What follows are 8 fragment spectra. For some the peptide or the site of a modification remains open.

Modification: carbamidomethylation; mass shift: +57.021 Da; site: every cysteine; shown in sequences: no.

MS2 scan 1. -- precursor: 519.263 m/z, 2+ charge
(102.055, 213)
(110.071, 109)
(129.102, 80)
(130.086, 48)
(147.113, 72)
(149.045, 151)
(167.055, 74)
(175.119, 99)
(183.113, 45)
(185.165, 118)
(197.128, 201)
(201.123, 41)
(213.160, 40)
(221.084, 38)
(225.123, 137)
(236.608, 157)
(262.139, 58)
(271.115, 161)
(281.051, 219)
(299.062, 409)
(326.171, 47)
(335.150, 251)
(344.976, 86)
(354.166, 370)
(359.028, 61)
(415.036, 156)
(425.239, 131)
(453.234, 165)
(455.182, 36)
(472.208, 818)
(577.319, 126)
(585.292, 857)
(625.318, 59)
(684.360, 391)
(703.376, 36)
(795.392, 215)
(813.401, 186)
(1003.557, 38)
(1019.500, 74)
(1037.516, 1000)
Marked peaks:
* 175.12 = y1
* 335.15 = y2
* 472.21 = y3
* 585.29 = y4
* 684.36 = y5
* 813.40 = y6
* 225.12 = b2
* 354.17 = b3
* 453.23 = b4
* 703.38 = b6
* 455.18 = y3-NH3
* 795.39 = y6-H2O
* 197.13 = a2
* 326.17 = a3
* 425.24 = a4
* 1037.52 = p
* 185.17 = int(VI-CO)
* 213.16 = int(VI)
* 102.06 = immonium E
* 110.07 = immonium H
Assignment: E[Dehydrated]LEVIHCR
Conf.: medium, 80%
Other possibilities: ELE[Dehydrated]VIHCR - very low, 10%

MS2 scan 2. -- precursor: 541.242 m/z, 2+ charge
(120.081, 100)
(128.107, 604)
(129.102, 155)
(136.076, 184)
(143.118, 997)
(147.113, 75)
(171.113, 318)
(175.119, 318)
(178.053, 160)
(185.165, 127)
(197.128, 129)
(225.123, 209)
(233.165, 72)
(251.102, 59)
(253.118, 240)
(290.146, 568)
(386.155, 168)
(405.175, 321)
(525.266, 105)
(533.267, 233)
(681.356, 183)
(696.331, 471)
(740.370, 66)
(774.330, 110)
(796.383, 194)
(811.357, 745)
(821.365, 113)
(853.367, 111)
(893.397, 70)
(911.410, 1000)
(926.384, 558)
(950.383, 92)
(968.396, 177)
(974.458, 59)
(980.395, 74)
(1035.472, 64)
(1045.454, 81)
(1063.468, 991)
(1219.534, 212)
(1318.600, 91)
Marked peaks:
* 175.12 = y1
* 290.15 = y2
* 405.18 = y3
* 533.27 = y4
* 696.33 = y5
* 811.36 = y6
* 926.38 = y7
* 386.16 = b3
* 253.12 = b2-H2O
* 774.33 = b6-H2O
* 128.11 = a1
* 136.08 = immonium Y
Assignment: [Acetyl]-LDDYKDDR
Conf.: fairly high, 85%
Formula: C45H68N12O19

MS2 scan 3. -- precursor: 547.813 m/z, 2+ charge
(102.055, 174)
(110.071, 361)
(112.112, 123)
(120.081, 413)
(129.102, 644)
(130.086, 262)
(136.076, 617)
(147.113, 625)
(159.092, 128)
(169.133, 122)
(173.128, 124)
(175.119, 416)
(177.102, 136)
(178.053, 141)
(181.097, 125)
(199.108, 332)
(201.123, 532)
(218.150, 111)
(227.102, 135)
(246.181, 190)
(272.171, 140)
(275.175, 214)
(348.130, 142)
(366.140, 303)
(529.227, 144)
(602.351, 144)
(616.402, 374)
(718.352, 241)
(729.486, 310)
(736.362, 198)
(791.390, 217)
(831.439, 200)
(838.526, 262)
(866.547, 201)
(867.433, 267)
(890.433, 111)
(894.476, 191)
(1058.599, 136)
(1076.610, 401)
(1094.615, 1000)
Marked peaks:
* 147.11 = y1
* 246.18 = y2
* 616.40 = y6
* 729.49 = y7
* 866.55 = y8
* 366.14 = b3
* 736.36 = b7
* 129.10 = y1-H2O
* 130.09 = y1-NH3
* 348.13 = b3-H2O
* 718.35 = b7-H2O
* 831.44 = b8-H2O
* 1094.62 = p
* 102.06 = immonium E
* 110.07 = immonium H
Assignment: [Acetyl]-EGHLGVTLVK
Conf.: medium, 75%

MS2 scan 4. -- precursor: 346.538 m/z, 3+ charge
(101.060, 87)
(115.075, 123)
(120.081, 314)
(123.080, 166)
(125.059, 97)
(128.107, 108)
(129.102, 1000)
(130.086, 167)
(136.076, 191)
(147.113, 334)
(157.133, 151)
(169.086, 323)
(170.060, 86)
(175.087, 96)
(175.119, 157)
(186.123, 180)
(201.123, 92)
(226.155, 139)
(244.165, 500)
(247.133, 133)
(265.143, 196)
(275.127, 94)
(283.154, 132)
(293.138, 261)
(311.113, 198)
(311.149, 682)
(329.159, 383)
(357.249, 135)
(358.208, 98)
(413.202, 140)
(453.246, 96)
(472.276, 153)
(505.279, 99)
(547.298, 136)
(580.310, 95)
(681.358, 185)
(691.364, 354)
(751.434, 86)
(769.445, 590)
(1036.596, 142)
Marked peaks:
* 147.11 = y1
* 244.17 = y2
* 357.25 = y3
* 472.28 = y4
* 769.45 = y7
* 453.25 = b5
* 681.36 = b7
* 129.10 = y1-H2O
* 130.09 = y1-NH3
* 226.16 = y2-H2O
* 751.43 = y7-H2O
* 413.20 = int(PSLD)
Assignment: T[Dehydrated]GKPSLDLPK
Conf.: medium, 80%
Other possibilities: TGKPS[Dehydrated]LDLPK - very low, 5%
Protein: Photosystem II CP47 reaction center protein (psbB, Q3C1K3); Residues: 128-137

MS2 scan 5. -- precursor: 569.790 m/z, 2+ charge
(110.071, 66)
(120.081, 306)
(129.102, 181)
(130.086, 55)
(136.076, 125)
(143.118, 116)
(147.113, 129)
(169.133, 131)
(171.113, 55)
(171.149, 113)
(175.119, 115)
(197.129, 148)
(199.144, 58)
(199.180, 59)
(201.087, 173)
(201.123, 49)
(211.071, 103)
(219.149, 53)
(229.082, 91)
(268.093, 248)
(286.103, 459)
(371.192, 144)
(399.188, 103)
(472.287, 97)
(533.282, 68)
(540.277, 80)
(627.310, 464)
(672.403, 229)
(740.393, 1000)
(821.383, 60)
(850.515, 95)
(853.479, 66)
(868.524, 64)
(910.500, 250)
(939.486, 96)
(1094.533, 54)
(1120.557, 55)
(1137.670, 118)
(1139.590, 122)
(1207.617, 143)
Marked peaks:
* 175.12 = y1
* 540.28 = y4
* 627.31 = y5
* 740.39 = y6
* 853.48 = y7
* 910.50 = y8
* 229.08 = b2
* 286.10 = b3
* 399.19 = b4
* 211.07 = b2-H2O
* 268.09 = b3-H2O
* 201.09 = a2
* 371.19 = a4
* 143.12 = int(GL-CO)
* 171.11 = int(GL)
* 201.12 = int(IS)
* 136.08 = immonium Y
Assignment: [Delta:H(2)C(2)]-DSGLISYTTR
Conf.: fairly high, 85%

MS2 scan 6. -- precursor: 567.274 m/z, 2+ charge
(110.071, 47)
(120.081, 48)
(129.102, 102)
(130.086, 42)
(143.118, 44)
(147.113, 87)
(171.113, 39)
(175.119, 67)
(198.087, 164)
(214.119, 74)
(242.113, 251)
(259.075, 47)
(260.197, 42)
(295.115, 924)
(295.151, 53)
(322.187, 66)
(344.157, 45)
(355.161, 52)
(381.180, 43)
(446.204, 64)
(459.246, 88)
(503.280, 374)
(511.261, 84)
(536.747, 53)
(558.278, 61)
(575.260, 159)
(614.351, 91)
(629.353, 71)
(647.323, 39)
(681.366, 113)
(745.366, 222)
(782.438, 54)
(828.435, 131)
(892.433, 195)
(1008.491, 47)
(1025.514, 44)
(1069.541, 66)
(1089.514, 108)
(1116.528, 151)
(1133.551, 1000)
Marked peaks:
* 147.11 = y1
* 381.18 = y3
* 575.26 = y5
* 745.37 = y7
* 892.43 = y8
* 242.11 = b2
* 446.20 = b4
* 129.10 = y1-H2O
* 130.09 = y1-NH3
* 511.26 = y5-CH4SO
* 681.37 = y7-CH4SO
* 828.44 = y8-CH4SO
* 214.12 = a2
* 110.07 = immonium H
* 120.08 = immonium F
Assignment: [Delta:H(2)C(2)]-TNFGIGHSM[Oxidation]K
Conf.: fairly high, 85%
Protein: Photosystem I P700 chlorophyll a apoprotein A2 (psaB, Q3C1H9); Residues: 293-302

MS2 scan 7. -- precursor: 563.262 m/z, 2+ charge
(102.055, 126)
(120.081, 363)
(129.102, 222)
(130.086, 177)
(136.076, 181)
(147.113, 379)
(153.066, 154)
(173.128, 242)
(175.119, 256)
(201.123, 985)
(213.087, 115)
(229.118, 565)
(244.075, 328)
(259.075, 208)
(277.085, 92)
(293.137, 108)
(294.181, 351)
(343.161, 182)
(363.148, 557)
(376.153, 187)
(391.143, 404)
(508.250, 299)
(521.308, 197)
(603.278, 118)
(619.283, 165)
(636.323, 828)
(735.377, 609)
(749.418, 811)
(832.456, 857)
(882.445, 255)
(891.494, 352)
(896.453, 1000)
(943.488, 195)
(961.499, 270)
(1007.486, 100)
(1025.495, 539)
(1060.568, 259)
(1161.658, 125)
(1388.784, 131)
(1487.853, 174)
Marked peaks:
* 175.12 = y1
* 508.25 = y4
* 735.38 = y6
* 882.45 = y7
* 244.08 = b2
* 391.14 = b3
* 619.28 = y5-NH3
* 363.15 = a3
* 120.08 = immonium F
Assignment: [Delta:H(2)C(2)]-CGFVQFADR
Conf.: fairly high, 85%

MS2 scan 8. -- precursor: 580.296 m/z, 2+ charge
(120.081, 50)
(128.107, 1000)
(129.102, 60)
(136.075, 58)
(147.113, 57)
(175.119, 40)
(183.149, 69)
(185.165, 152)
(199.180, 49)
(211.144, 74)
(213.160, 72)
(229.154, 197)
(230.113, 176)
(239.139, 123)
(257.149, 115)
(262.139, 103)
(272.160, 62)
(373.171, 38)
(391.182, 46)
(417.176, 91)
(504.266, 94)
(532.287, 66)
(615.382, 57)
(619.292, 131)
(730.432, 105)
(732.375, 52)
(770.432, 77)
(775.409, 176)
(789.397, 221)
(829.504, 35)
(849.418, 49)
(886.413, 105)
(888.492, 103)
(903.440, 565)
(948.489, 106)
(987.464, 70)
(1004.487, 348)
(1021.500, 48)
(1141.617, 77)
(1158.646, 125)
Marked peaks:
* 147.11 = y1
* 262.14 = y2
* 391.18 = y3
* 504.27 = y4
* 619.29 = y5
* 732.38 = y6
* 789.40 = y7
* 903.44 = y8
* 1004.49 = y9
* 257.15 = b2
* 129.10 = y1-H2O
* 373.17 = y3-H2O
* 886.41 = y8-NH3
* 987.46 = y9-NH3
* 239.14 = b2-H2O
* 128.11 = a1
* 229.15 = a2
Assignment: [Acetyl]-ITNGLDLEDK
Conf.: medium, 80%

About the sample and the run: The biological material was derived from Nicotiana benthamiana. The study isolates plant Cajal bodies from Nicotiana benthamiana leaves by fluorescence-activated nuclei and particle sorting of coilin-GFP-labelled particles and profiles them by label-free proteomics against nuclear input and negative-control samples. TurboID proximity labelling with Cajal body proteins as baits, against free TurboID, complements the isolated proteome. The deposited runs are search-engine peak list partitions, each pooling spectra from all samples of one experiment. Proteins were subjected to digestion with trypsin. These are deconvoluted peaks, so an ion of higher charge, the precursor included, can appear at its 1+ m/z.